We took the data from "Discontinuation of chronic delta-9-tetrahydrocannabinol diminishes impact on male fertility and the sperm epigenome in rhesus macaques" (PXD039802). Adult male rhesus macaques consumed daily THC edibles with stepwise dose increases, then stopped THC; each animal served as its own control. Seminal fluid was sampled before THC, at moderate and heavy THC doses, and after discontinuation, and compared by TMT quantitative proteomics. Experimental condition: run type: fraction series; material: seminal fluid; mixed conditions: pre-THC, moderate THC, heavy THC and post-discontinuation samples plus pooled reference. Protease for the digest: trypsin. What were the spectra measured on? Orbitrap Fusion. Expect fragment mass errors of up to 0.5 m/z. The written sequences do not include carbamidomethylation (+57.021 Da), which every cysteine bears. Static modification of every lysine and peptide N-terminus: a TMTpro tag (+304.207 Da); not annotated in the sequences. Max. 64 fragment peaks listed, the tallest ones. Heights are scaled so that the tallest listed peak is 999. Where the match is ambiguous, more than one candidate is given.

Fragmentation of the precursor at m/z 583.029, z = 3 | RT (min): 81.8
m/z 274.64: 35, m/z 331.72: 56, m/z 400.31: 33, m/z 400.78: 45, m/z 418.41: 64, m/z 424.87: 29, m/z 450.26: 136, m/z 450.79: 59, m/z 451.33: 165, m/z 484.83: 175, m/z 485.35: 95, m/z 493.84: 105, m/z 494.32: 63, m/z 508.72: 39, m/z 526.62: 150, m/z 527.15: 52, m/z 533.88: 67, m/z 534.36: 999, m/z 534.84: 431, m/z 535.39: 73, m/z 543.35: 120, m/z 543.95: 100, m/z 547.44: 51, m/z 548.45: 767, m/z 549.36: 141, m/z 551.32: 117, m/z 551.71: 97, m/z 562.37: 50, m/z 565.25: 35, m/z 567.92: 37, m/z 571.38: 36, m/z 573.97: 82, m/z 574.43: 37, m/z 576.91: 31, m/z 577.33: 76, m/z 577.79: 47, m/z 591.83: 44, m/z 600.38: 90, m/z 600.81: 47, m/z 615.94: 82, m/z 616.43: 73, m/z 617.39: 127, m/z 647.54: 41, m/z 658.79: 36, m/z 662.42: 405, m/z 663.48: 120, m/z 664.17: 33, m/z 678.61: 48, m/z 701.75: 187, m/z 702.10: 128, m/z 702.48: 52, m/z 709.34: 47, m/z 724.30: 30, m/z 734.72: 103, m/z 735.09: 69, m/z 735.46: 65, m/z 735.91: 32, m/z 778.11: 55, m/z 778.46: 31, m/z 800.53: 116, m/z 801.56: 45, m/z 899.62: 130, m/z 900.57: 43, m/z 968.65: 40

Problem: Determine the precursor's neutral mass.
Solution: Neutral mass: 1746.065 Da; formula: (m/z − 1.00728) × 3.

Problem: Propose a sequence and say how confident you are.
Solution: IPDGIVSVNPK
Probability: 99%

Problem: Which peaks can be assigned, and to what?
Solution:
400.78  b5 2+
418.41  b1
424.87  y5 2+
450.26  b6 2+
451.33  y1
484.83  b7-H2O 2+
493.84  b7 2+
534.36  b8-H2O 2+
543.35  b8 2+
548.45  y2
549.36  y2 13C
600.38  b9 2+
662.42  y3
663.48  y3 13C
800.53  b5
801.56  b5 13C
899.62  b6
900.57  b6 13C
968.65  b7-H2O